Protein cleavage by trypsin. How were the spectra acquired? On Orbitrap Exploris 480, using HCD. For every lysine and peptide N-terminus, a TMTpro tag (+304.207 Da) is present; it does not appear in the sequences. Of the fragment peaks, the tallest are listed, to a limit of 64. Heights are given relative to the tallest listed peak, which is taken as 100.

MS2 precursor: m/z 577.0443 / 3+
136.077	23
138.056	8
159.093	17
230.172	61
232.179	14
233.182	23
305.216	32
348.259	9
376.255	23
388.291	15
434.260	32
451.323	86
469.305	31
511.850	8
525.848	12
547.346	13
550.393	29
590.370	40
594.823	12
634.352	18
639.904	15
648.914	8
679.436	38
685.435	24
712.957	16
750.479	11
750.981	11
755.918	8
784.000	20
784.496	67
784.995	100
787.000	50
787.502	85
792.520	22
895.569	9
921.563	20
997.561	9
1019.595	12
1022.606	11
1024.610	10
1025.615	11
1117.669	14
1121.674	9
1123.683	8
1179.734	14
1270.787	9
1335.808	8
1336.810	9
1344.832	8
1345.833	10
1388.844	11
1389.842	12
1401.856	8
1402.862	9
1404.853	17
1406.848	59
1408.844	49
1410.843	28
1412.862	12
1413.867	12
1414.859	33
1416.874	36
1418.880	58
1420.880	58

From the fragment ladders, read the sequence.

The neutral mass is 1728.111 Da for the 3+ precursor at m/z 577.0443.

y ladder from the C-terminus, baseline water + proton = 19.018:
y1 451.323: +432.305 = K(+304.21)
y2 550.393: +99.070 = V
y3 679.436: +129.043 = E
y4 792.520: +113.084 = L/I
y5 921.563: +129.043 = E
Gap between the last y ion and the whole peptide (MH+): 807.56 = a mass that would fit A + K(+304.21), after taking off the terminal +304.21

b ladder, starting at 1.007 for a proton, read from the N-terminus:
b1 376.255: +375.248 = A with the terminal +304.21
b ion 1179.734: +803.479 = an open gap
Interval from the last b ion to the full peptide (MH+ less H2O): 531.37 = a mass that would fit K(+304.21) + V

From b 376.255, y 921.563 and the neutral mass: 432.31 = K(+304.21)

Matched peptide: AKEIEVK. Calculated mass: 1728.097 Da. Telling L from I takes more than these masses.

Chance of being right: 0.98
Fragment ions:
ion	m/z
y1+	451.32
y2+	550.39
y3+	679.44
y4+	792.52
y5+	921.56
b1+	376.26
b3++	469.31
b4++	525.85
b5+	1179.73
b5++	590.37
b6++	639.90
a1+	348.26
intact tag	305.22